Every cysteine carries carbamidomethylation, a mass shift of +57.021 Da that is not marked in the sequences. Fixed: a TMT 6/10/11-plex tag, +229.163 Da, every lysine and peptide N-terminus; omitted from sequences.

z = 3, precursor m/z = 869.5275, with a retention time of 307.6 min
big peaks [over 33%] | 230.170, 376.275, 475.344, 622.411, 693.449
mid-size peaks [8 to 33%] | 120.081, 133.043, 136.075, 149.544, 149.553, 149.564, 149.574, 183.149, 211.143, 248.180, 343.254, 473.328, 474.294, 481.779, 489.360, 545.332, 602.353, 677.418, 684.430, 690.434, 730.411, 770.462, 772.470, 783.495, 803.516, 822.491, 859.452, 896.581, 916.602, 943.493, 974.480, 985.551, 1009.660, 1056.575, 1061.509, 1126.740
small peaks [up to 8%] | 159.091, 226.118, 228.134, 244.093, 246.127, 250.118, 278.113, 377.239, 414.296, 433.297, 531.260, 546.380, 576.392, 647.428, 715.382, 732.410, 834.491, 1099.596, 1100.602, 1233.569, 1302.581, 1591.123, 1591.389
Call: FPPLVLINENNPLLINSIK - high
Mods: only the fixed ones; Bond coverage: 13 of 18; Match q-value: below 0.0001; Observed mass: 2605.561 Da
Fragment annotation:
  376.275 y1 +K
  489.360 y2 +I
  576.392 y3 +S
  690.434 y4 +N
  803.516 y5 +I
  916.602 y6 +L
  1126.740 y8 +PL
  377.239 b1 +F
  474.294 b2 +P
  684.430 b4 +PL
  783.495 b5 +V
  896.581 b6 +L
  1009.660 b7 +I
  120.081 F immonium
  230.170 intact tag
Probably co-isolated: LMAGQEDSNGCINYEAFVK, charge 3, m/z 868.76; its peaks: y2 475.344, b3 545.332, b4 602.353, y3 622.411, y4 693.449, b5 730.411, y5 822.491, b6 859.452, b7 974.480, y6 985.551, b8 1061.509, y7 1099.596

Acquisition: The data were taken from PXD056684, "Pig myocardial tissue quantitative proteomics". Biological source: Sus scrofa domesticus. The proteins were cleaved with trypsin. Spectra were acquired by HCD fragmentation; the instrument was Orbitrap Fusion.